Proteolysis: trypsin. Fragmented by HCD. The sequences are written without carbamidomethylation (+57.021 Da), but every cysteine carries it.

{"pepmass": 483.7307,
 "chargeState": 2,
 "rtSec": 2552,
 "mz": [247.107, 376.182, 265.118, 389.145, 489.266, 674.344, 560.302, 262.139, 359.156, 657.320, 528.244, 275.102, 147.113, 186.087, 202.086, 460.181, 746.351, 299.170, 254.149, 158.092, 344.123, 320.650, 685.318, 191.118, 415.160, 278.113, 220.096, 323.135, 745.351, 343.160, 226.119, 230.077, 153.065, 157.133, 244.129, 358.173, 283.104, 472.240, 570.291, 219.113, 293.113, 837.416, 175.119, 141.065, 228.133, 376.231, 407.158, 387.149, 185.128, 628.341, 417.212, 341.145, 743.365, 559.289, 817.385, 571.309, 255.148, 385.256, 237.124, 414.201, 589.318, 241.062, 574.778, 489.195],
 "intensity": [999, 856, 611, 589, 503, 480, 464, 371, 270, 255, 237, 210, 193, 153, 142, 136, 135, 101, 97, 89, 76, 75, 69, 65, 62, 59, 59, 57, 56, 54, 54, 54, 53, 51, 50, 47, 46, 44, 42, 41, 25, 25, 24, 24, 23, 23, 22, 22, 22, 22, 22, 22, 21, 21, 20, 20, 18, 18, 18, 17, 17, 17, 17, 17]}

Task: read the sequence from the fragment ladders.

With m/z 483.7307 and charge 2+, the precursor has a neutral mass of 965.447 Da.

Start at 19.018 (water plus a proton) and follow the y series from the C-terminus:
y1 147.113: +128.095 = K
y2 262.139: +115.026 = D
y3 376.182: +114.043 = N
y4 489.266: +113.084 = L/I
y5 560.302: +71.036 = A
y6 674.344: +114.042 = N
y7 837.416: +163.072 = Y
Intact peptide (MH+) less the final y ion: 129.04 = E

Take a proton (1.007) as the start and read the b series from the N-terminus:
b2 293.113: +292.106 = a gap consistent with E + Y
b3 407.158: +114.045 = N

The matched sequence, EYNAINDK, has a theoretical mass of 965.445 Da. Note that the steps do not separate L from I.

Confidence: confident
Peak labels:
- 147.113: y1
- 157.133: int(AI-CO)
- 158.092: int(NA-CO)
- 185.128: int(AI)
- 186.087: int(NA)
- 228.133: int(IN)
- 230.077: int(ND)
- 244.129: y2-H2O
- 262.139: y2
- 265.118: a2
- 275.102: b2-H2O
- 278.113: int(YN)
- 293.113: b2
- 299.170: int(NAI)
- 343.160: int(IND)
- 358.173: y3-H2O
- 359.156: y3-NH3
- 376.182: y3
- 389.145: b3-H2O
- 407.158: b3
- 414.201: int(AIND)
- 460.181: b4-H2O
- 472.240: y4-NH3
- 489.266: y4
- 560.302: y5
- 657.320: y6-NH3
- 674.344: y6
- 837.416: y7